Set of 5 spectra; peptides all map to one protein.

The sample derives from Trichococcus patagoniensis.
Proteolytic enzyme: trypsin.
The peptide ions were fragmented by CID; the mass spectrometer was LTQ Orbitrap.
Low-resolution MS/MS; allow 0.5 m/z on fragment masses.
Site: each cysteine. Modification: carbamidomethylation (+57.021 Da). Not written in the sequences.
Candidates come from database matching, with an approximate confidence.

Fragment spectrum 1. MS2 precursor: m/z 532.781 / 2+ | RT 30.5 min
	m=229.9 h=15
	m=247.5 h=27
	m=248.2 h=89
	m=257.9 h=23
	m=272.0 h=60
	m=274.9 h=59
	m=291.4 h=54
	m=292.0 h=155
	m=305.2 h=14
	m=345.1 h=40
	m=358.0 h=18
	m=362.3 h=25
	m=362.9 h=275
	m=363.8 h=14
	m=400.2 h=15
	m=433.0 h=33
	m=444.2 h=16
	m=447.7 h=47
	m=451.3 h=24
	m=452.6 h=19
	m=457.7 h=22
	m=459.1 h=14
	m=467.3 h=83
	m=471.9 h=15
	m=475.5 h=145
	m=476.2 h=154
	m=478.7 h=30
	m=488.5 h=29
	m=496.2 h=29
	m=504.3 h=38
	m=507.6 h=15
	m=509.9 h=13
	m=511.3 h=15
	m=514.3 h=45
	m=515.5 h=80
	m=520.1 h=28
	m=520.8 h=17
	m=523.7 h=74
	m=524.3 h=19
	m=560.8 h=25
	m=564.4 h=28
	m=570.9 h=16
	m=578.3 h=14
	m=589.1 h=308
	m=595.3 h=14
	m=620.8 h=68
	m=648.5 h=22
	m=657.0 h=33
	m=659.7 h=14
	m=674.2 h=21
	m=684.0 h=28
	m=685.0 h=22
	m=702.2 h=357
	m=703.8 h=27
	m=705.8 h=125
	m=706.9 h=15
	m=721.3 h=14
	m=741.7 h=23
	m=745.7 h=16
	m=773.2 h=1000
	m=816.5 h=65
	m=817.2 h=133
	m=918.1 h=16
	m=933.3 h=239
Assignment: MCAILLDTK 99%
Marked peaks:
* 773.2 = y7
* 702.2 = y6 or b6
* 589.1 = y5 or b5
* 362.9 = b3 or y3
* 933.3 = y8
* 292.0 = b2
* 476.2 = y4
* 817.2 = b7
* 248.2 = y2
* 467.3 = y8 2+
* 523.7 = precursor-H2O 2+
* 674.2 = a6

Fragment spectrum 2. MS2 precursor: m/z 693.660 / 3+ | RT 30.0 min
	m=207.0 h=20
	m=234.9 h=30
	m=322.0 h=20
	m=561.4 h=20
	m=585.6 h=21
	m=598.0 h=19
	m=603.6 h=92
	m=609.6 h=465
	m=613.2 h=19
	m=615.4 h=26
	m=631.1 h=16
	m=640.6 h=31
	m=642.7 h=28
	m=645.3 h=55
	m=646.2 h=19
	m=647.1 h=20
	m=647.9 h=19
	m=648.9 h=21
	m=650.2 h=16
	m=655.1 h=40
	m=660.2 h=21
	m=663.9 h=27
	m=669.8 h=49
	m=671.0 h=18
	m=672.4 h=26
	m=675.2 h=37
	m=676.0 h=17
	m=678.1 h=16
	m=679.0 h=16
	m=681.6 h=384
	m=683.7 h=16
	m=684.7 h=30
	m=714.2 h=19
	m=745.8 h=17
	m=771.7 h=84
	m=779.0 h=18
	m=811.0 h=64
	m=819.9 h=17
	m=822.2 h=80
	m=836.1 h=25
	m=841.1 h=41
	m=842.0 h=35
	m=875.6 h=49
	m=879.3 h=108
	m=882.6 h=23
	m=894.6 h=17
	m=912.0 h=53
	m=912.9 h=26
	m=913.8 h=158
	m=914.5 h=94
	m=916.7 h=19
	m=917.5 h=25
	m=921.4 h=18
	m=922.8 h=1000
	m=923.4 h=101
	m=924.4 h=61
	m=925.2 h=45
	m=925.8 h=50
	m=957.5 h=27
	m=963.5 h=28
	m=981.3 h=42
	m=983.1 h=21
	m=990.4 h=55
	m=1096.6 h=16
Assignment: AYSNTDMAEAIGQSVGHTAR 99%
Marked peaks:
* 922.8 = y18 2+
* 913.8 = y18-H2O 2+
* 879.3 = y17 2+
* 603.6 = b12-H2O 2+
* 771.7 = y15 2+
* 917.5 = b18 2+
* 648.9 = y13 2+
* 207.0 = a2

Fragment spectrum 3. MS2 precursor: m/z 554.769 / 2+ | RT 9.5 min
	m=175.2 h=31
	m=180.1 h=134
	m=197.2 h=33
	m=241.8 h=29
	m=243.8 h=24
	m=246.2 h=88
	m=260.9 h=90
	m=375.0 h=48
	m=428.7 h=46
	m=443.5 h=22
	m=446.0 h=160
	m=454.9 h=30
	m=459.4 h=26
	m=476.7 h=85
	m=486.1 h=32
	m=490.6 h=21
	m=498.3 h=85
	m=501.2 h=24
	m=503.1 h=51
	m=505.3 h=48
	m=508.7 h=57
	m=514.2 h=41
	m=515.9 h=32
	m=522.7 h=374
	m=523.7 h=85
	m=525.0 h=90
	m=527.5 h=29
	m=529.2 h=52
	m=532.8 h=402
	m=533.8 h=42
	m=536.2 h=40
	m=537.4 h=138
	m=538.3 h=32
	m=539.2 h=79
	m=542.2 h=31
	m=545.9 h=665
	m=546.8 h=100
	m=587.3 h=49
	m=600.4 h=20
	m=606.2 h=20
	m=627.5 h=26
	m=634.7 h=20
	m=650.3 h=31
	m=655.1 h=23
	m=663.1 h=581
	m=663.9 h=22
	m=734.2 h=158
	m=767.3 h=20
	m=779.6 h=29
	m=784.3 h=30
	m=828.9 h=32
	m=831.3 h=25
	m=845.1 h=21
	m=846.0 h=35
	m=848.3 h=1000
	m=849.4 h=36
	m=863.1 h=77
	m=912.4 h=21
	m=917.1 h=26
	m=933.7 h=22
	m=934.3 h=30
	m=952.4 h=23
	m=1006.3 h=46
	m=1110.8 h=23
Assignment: LM(ox)NAGM(ox)NVAR 99%
Marked peaks:
* 848.3 = y8
* 545.9 = precursor-H2O 2+
* 663.1 = y6
* 446.0 = b4
* 734.2 = y7
* 260.9 = b2
* 246.2 = y2
* 498.3 = y9 2+
* 863.1 = b8
* 503.1 = b5
* 375.0 = b3
* 849.4 = y8 isotope
* 486.1 = b5-NH3
* 934.3 = b9
* 831.3 = y8-NH3
* 663.9 = y6 isotope
* 845.1 = b8-H2O
* 606.2 = y5

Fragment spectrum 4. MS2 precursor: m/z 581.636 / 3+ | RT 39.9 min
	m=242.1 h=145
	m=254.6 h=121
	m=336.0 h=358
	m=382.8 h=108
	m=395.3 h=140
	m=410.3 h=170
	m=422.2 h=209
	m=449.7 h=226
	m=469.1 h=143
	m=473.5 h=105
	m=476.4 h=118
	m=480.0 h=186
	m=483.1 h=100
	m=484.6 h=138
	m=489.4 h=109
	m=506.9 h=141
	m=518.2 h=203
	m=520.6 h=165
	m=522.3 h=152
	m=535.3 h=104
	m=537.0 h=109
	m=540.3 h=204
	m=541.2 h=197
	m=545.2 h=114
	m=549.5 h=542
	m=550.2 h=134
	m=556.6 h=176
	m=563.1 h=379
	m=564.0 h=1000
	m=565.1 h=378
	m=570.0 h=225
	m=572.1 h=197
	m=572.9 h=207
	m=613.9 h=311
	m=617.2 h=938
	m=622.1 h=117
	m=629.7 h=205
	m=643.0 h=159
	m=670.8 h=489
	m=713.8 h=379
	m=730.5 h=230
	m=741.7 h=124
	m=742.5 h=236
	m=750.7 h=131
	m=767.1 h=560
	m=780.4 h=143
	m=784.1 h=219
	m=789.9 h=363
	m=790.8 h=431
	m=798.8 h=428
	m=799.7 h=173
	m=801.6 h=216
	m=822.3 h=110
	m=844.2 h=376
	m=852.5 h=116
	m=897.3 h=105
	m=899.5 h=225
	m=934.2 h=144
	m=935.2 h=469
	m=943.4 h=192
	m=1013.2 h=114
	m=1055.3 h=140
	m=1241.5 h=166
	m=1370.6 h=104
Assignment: IENQEGLDNIDEILK 99%
Marked peaks:
* 564.0 = b10 2+
* 617.2 = y5
* 798.8 = b14 2+
* 844.2 = y7
* 789.9 = b14-H2O 2+
* 336.0 = b6 2+
* 613.9 = b5
* 742.5 = b13 2+ or y13-NH3 2+
* 730.5 = y6
* 784.1 = b7
* 629.7 = y11 2+
* 480.0 = y8 2+
* 1241.5 = b11
* 242.1 = y2-H2O
* 506.9 = b9 2+
* 750.7 = y13 2+
* 1013.2 = b9
* 537.0 = y9 2+
* 1370.6 = b12

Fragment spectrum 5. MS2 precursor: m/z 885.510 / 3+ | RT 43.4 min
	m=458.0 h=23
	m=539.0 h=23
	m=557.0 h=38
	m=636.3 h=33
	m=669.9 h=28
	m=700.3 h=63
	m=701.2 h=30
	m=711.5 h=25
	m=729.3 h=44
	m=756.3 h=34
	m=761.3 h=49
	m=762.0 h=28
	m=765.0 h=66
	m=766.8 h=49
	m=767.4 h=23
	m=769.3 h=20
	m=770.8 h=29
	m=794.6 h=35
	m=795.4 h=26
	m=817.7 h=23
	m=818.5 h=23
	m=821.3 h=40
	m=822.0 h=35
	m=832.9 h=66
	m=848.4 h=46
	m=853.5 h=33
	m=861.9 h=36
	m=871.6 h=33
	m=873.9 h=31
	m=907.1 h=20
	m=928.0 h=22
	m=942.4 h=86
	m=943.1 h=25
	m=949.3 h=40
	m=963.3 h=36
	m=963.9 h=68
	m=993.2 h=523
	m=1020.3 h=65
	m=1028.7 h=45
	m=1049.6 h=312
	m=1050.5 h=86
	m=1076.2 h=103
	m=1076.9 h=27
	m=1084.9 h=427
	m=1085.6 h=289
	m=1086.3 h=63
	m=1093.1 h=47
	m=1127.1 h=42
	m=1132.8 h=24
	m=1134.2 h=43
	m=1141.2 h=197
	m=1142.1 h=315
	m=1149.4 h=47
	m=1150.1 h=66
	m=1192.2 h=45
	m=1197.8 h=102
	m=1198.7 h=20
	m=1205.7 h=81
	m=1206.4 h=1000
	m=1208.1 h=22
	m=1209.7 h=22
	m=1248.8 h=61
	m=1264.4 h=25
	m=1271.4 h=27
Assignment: ASDVLAITEILEKHNATHIQIIPK 99%
Marked peaks:
* 1206.4 = b22 2+
* 993.2 = y17 2+
* 1084.9 = y19 2+
* 1142.1 = y20 2+
* 1049.6 = y18 2+
* 1076.2 = y19-H2O 2+
* 942.4 = y16 2+
* 765.0 = y13 2+
* 1248.8 = y22 2+
* 1093.1 = b20 2+
* 848.4 = y7
* 711.5 = y6

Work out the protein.
Pyruvate kinase (C8U37_10753, A0A2T5ILI6).

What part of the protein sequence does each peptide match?
LMNAGMNVAR (23-32), MCAILLDTK (60-68), ASDVLAITEILEKHNATHIQIIPK (197-220), IENQEGLDNIDEILK (221-235), AYSNTDMAEAIGQSVGHTAR (349-368).

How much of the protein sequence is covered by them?
Coverage by residue: 78 of 585 (13%).